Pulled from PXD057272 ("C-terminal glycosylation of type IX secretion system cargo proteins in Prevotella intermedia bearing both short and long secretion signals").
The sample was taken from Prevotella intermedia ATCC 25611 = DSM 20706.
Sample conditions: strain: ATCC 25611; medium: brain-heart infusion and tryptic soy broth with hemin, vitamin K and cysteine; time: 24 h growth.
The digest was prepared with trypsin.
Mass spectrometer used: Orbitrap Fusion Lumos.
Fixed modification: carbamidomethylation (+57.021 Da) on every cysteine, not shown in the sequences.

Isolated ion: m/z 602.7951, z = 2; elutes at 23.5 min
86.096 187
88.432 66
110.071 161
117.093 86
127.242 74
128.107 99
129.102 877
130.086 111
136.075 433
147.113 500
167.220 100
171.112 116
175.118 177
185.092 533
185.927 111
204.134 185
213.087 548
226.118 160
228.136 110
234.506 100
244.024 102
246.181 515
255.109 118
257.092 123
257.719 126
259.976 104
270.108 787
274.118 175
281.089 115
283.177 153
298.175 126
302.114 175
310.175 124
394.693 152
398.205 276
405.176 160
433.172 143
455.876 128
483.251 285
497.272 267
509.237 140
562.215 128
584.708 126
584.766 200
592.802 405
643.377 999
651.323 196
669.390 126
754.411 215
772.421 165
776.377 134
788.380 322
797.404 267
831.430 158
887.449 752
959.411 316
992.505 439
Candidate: [Delta:H(2)C(2)]-DAGYEPGKDVK
Assignment confidence: fairly confident, 85%
Theoretical neutral mass: 1203.5772 Da
Error: -1.3 ppm
Matched intensity: 54%
Bonds covered: 6 of 10
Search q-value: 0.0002
Protein: Enolase (eno, A0A2A6EF08)
Neutral mass: 1203.576 Da
Peak labels:
mz,ion
643.38,y6
129.10,y1-18
270.11,b3
213.09,b2
185.09,a2
246.18,y2
147.11,y1
992.51,y9
136.08,Y immonium
959.41,b9
398.21,int(PGKD)
497.27,int(PGKDV)
754.41,y7-18
772.42,y7
405.18,a4
283.18,int(PGK)
433.17,b4
562.22,b5
130.09,y1-17